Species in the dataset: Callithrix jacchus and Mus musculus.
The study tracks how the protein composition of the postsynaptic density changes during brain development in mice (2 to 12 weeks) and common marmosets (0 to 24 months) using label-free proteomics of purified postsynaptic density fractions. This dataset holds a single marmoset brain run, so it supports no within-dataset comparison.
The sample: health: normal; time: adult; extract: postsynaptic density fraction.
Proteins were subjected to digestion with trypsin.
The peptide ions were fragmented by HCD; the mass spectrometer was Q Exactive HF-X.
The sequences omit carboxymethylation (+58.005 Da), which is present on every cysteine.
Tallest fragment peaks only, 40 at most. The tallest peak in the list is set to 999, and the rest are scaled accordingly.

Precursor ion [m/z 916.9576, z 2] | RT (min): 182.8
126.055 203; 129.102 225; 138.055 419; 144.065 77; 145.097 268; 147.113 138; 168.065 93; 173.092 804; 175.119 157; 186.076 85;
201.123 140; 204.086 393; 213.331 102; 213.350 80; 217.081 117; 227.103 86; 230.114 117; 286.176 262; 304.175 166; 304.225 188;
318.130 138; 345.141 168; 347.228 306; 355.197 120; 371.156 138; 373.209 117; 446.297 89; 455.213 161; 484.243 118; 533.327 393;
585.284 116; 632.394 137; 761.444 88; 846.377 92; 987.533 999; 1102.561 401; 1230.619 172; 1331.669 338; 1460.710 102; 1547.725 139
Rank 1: TALSETQDPEEVSVTVK
Match confidence: 99%
Modifications: none
Molecular formula: C77H129N19O32
Calculated mass: 1831.9051 Da
Error: -2.4 ppm
Cleavages seen: 13 of 16
Peptide ends: one end was not made by the enzyme
Ion assignments: 147.113 = y1, 347.228 = y3, 446.297 = y4, 533.327 = y5, 632.394 = y6, 761.444 = y7, 987.533 = y9, 1102.561 = y10, 1230.619 = y11, 1331.669 = y12, 1460.710 = y13, 1547.725 = y14, 173.092 = b2, 286.176 = b3, 373.209 = b4, 846.377 = b8, 129.102 = y1-18, 355.197 = b4-18, 484.243 = b5-18, 585.284 = b6-18, 145.097 = a2, 201.123 = internal-LS, 217.081 = internal-SE, 227.103 = internal-PE, 230.114 = internal-TQ, 318.130 = internal-SET, 345.141 = internal-TQD, 455.213 = internal-PEEV